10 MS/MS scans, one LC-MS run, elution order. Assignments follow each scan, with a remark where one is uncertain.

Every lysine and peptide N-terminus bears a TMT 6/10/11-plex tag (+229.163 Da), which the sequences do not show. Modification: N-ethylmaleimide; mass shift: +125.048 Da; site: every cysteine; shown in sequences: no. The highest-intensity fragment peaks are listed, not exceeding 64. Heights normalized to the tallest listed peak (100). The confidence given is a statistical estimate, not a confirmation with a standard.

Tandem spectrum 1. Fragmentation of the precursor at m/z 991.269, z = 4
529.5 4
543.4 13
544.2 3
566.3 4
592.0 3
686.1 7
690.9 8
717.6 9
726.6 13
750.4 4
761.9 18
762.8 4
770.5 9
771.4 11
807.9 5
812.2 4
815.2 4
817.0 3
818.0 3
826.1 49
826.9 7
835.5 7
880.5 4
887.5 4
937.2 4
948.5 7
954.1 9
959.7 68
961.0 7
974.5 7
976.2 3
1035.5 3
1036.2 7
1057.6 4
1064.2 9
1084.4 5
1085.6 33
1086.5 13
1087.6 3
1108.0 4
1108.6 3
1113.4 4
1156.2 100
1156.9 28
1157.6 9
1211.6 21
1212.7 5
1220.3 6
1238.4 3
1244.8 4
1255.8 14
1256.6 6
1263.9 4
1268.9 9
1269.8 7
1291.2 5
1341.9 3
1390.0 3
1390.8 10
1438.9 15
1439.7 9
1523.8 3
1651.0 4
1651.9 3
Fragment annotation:
887.5	y6
750.4	y11++
880.5	y13++ +ME
1064.2	y17++
1156.2	y19++ +PS
771.4	y19+++
1220.3	y20++ +Q
1255.8	y21++ +A
1291.2	y22++ +A
1341.9	y23++ +T
1438.9	y25++ +PP
959.7	y25+++
1085.6	b6
543.4	b6++
592.0	b7++ +P
726.6	b10++ +PTA
761.9	b11++ +A
1651.0	b12 +Q
826.1	b12++
717.6	b10-H2O++
1086.5	b6 isotope
1651.9	b12 isotope
Top hit: EKGPSQPPTAAQPSGPVNMEETRPEGGYFSK with an M+1 precursor (fairly confident)

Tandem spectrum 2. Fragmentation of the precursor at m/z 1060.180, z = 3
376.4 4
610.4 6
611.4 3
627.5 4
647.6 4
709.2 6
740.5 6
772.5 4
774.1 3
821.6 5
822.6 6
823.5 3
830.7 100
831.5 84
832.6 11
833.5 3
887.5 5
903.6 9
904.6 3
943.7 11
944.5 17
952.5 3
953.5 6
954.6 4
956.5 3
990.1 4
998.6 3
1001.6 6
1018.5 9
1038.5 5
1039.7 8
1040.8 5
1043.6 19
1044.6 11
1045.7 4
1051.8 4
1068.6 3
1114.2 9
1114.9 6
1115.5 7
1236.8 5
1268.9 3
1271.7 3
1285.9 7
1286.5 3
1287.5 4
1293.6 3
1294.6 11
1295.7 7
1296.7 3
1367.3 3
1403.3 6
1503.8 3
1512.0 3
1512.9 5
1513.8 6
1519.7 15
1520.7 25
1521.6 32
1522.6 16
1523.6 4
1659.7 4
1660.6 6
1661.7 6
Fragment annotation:
376.4	y1 +K
610.4	y3 +YA
952.5	y6 +ENV
1293.6	y9 +PED
1519.7	y11 +PE
1039.7	y15++
740.5	b4
1287.5	b8
1659.7	b11 +QED
830.7	b11++
943.7	b13++ +PE
1114.2	b16++ +PED
944.5	a6
611.4	y3 isotope
Top hit: QREPTMQ[Deamidated]WQEDPEPEDENVYAK (doubtful); or Q[Deamidated]REPTMQWQEDPEPEDENVYAK (doubtful); or QREPTMQWQ[Deamidated]EDPEPEDENVYAK (doubtful)

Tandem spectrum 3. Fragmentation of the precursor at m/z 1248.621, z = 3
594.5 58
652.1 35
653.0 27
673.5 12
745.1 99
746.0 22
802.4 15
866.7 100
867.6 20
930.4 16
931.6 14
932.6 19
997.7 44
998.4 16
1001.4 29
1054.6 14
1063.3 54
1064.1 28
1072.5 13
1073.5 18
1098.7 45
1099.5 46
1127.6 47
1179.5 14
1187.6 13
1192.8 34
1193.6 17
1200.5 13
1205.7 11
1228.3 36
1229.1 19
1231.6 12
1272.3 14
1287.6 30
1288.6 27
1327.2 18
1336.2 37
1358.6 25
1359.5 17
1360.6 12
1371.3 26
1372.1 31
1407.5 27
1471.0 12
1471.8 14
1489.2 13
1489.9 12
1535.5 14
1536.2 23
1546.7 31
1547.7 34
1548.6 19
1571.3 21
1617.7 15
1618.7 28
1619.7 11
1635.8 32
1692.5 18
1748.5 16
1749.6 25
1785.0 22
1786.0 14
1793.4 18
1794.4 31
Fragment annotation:
673.5	y6
802.4	y7 +E
930.4	y8 +Q
1001.4	y9 +A
1072.5	y10 +A
1547.7	y15
1618.7	y16 +A
1187.6	b4
594.5	b4++
652.1	b5++ +D
745.1	b7++ +AD
866.7	b9++ +QD
997.7	b11++ +MM
1063.3	b12++ +M
1098.7	b13++ +A
1192.8	b15++ +GM
1228.3	b16++ +A
1372.1	b19++ +SQ[Deamidated]A
1407.5	b20++ +A
1536.2	b22++ +QE
1571.3	b23++ +A
1635.8	b24++ +E
1692.5	b25++ +L
1785.0	b27++ +NA
1327.2	b18-H2O++ or y25-H2O++
1336.2	y25++ or b18++
1749.6	y17 or b26++
1548.6	y15 isotope
1619.7	y16 isotope
Top hit: KKQDDADQDMMMAGMASQ[Deamidated]AAQEAELNAR with an M+1 precursor (doubtful); or KKQ[Deamidated]DDADQDMMMAGMASQAAQEAELNAR with an M+1 precursor (doubtful); or KKQDDADQDMMMAGMASQAAQEAELNAR with an M+2 precursor (doubtful); or KKQDDADQ[Deamidated]DMMMAGMASQAAQEAELNAR with an M+1 precursor (doubtful)

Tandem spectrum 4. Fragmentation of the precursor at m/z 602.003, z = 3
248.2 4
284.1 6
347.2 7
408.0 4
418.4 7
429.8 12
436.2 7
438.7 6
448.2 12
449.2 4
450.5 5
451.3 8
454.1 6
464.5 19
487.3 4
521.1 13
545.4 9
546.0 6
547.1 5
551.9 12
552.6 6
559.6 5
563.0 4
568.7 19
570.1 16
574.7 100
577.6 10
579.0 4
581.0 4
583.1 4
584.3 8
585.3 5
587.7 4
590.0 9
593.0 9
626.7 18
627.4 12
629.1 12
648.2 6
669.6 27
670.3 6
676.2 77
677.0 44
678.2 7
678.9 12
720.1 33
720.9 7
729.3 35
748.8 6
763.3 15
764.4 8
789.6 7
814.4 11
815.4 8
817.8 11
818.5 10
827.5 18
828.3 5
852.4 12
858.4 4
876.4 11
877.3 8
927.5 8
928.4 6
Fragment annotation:
347.2	y3 +GDR
448.2	y4 +T
648.2	y6 +TV
763.3	y7 +D
876.4	y8 +I
438.7	y8++
814.4	b6
927.5	b7 +I
464.5	b7++
521.1	b8++ +I
629.1	b10++ +DT
729.3	b12++ +VT
429.8	y8-H2O++
669.6	b11-H2O++
720.1	b12-H2O++
449.2	y4 isotope
764.4	y7 isotope
877.3	y8 isotope
928.4	b7 isotope
Top hit: QLQTGGIIDTVTGDR with an M+1 precursor (fairly confident)

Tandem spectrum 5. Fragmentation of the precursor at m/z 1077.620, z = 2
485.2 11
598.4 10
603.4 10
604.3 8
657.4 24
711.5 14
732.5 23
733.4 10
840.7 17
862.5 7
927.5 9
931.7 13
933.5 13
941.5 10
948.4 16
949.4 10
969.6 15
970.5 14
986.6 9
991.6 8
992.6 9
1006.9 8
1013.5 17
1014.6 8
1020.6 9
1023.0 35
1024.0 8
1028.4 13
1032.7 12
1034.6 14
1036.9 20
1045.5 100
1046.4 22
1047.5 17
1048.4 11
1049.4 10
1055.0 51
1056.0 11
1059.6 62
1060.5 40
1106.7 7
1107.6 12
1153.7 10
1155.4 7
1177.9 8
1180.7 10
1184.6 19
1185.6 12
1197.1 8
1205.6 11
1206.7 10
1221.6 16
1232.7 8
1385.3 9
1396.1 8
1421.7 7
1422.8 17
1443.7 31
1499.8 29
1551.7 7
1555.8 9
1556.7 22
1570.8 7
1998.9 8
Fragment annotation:
603.4	y3 +NLK
732.5	y4 +E
1184.6	y8
657.4	y9++ +E
1555.8	y11 +LE
485.2	b3 +ALA
598.4	b4 +I
711.5	b5 +L
840.7	b6 +E
969.6	b7 +E
1106.7	b8 +H
1205.6	b9 +V
1421.7	b11 +TD
941.5	a7
733.4	y4 isotope
1185.6	y8 isotope
1206.7	b9 isotope
Top hit: ALAILEEHVTDENLK with an M+1 precursor (confident)

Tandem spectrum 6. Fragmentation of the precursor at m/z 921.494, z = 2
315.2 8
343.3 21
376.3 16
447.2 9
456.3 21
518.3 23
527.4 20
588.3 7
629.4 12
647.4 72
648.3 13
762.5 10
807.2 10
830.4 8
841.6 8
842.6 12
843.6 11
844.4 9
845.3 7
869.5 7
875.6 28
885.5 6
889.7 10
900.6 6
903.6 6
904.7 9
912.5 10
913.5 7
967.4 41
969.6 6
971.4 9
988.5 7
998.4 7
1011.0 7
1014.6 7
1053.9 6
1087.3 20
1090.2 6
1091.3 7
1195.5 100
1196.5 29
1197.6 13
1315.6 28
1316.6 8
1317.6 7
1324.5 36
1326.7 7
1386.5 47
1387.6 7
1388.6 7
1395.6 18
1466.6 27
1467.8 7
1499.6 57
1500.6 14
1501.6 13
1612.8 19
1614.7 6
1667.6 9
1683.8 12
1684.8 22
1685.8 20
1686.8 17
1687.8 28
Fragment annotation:
376.3	y1 +K
447.2	y2 +A
518.3	y3 +A
647.4	y4 +E
762.5	y5 +D
875.6	y6 +L
1087.3	y8 +D[Dehydrated]D
1315.6	y9 +C
1386.5	y10 +A
1499.6	y11 +L
343.3	b1 +I
456.3	b2 +L
527.4	b3 +A
967.4	b6 +CD[Dehydrated]D
1195.5	b8 +LD
1324.5	b9 +E
1395.6	b10 +A
1466.6	b11 +A
629.4	y4-H2O
315.2	a1
912.5	precursor-H2O++
648.3	y4 isotope
1196.5	b8 isotope
1316.6	y9 isotope
1387.6	y10 isotope
1467.8	b11 isotope
1500.6	y11 isotope
Top hit: ILACD[Dehydrated]DLDEAAK (tentative); or ILACDD[Dehydrated]LDEAAK (tentative)

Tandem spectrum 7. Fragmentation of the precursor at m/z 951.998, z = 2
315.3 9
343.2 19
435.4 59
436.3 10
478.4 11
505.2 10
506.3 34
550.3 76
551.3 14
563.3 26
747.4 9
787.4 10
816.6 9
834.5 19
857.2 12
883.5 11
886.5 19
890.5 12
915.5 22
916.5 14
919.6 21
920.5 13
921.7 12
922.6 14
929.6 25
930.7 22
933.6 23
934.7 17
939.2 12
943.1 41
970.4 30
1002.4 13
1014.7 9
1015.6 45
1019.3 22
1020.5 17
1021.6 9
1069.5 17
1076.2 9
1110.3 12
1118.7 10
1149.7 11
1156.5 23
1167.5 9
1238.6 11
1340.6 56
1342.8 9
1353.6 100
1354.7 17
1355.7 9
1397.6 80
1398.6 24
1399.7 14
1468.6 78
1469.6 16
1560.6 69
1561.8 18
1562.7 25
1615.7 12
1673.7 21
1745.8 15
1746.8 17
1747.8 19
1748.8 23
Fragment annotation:
435.4	y3 +FVR[Methyl]
550.3	y4 +D
883.5	y7 +FAD
970.4	y8 +S
1069.5	y9 +V
1156.5	y10 +S
1340.6	y12 +PS
1397.6	y13 +G
1560.6	y14 +Y
343.2	b1 +L
506.3	b2 +Y
563.3	b3 +G
747.4	b5 +PS
834.5	b6 +S
933.6	b7 +V
1167.5	b9 +SF
1238.6	b10 +A
1353.6	b11 +D
1468.6	b12 +D
1615.7	b13 +F
816.6	b6-H2O
915.5	b7-H2O
1002.4	b8-H2O
1149.7	b9-H2O
315.3	a1
478.4	a2
943.1	precursor-H2O++
436.3	y3 isotope
551.3	y4 isotope
916.5	b7-H2O isotope
934.7	b7 isotope
1354.7	b11 isotope
1398.6	y13 isotope
1469.6	b12 isotope
1561.8	y14 isotope
Top hit: LYGPSSVSFADDFVR[Methyl] (fairly confident)

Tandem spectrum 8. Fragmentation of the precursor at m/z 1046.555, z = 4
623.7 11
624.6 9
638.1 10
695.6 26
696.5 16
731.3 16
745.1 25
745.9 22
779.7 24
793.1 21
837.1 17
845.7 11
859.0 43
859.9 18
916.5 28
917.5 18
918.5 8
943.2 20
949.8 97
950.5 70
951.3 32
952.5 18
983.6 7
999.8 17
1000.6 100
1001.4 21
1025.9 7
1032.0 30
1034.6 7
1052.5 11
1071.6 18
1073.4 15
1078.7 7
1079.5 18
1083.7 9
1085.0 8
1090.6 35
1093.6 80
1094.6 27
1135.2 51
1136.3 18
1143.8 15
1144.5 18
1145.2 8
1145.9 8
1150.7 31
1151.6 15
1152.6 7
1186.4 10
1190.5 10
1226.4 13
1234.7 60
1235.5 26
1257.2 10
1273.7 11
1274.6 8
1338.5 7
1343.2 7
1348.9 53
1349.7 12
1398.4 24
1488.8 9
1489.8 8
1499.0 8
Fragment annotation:
916.5	y7
1273.7	y8 +K
793.1	y11++ +PTI
949.8	y14++ +PES
1234.7	y19++
1052.5	b7
1488.8	b11
745.1	b11++
859.0	b12++ +C
943.2	b14++ +PA
1143.8	b17++ +NWT
1348.9	b21++
1034.6	b7-H2O
917.5	y7 isotope
1274.6	y8 isotope
1489.8	b11 isotope
Top hit: AFQFVETHGE[Methyl]VCPANWTPESPTIKPSPTASK (tentative)

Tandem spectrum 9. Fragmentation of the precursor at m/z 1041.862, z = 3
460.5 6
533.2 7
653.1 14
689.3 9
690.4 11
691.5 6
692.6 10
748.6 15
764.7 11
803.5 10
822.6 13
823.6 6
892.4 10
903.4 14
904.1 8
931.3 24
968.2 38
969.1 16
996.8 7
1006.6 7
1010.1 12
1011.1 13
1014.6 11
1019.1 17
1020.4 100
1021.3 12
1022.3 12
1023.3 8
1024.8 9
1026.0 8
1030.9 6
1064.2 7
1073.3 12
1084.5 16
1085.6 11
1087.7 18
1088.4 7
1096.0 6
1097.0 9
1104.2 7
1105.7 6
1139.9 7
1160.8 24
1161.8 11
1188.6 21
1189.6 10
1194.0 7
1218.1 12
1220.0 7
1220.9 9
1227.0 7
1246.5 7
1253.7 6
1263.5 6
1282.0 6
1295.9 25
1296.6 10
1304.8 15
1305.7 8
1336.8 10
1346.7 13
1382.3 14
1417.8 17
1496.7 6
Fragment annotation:
533.2	y5
689.3	y7 +GV
803.5	y8 +N
931.3	y9 +Q
1188.6	y12 +GSL
1020.4	y19++
1084.5	b8
692.6	b11++ +PSN[Deamidated]
1496.7	b12 +I
822.6	b13++ +F
904.1	b14++ +Y
968.2	b15++ +E
1097.0	b18++ +GSL
1160.8	b19++ +Q
1218.1	b20++ +N
1246.5	b21++ +G
1296.6	b22++ +V
1346.7	b23++ +T
1417.8	b25++ +AA
1304.8	y25-H2O++
1382.3	y26++ or b24++
1085.6	b8 isotope
1189.6	y12 isotope
Top hit: MHPALSAFPSN[Deamidated]IFYEGSLQNGVTAADR (leaning); or MHPALSAFPSNIFYEGSLQNGVTAADR with an M+1 precursor (doubtful)

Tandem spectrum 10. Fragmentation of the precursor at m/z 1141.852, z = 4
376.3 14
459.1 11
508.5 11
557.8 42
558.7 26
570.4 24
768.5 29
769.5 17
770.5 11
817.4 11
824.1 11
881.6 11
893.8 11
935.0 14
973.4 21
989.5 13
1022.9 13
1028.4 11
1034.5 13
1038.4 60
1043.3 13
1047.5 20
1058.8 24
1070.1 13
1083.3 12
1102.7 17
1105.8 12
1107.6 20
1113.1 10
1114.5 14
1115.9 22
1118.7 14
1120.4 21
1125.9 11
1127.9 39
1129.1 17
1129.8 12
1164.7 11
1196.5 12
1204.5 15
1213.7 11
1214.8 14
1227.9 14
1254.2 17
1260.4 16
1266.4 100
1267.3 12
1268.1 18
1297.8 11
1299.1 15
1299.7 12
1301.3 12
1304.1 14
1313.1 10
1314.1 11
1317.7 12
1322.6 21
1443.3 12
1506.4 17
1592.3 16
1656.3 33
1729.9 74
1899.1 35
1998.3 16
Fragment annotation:
376.3	y1 +K
570.4	y3 +PP
768.5	y5 +PT
881.6	y6 +L
459.1	b4++
508.5	b5++ +V
557.8	b6++ +V
1213.7	b17++
1506.4	b21++
1656.3	b24++ +GLE
Top hit: KAEEVVPPAMYQFSQYVCQQTGLEM[Oxidation]PQLPTPPK with an M+1 precursor (doubtful); or KAEEVVPPAMYQFSQYVCQQTGLEM[Oxidation]PQ[Deamidated]LPTPPK (doubtful); or KAEEVVPPAMYQ[Deamidated]FSQYVCQQTGLEM[Oxidation]PQLPTPPK (doubtful); or KAEEVVPPAMYQFSQ[Deamidated]YVCQQTGLEM[Oxidation]PQLPTPPK (doubtful)

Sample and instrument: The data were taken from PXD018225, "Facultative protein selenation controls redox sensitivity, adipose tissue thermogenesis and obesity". This one is from Mus musculus. Protease used: trypsin. The spectra come from LTQ Orbitrap Velos, and fragmentation was by CID. Fragment masses are of low resolution, good to about 0.5 m/z.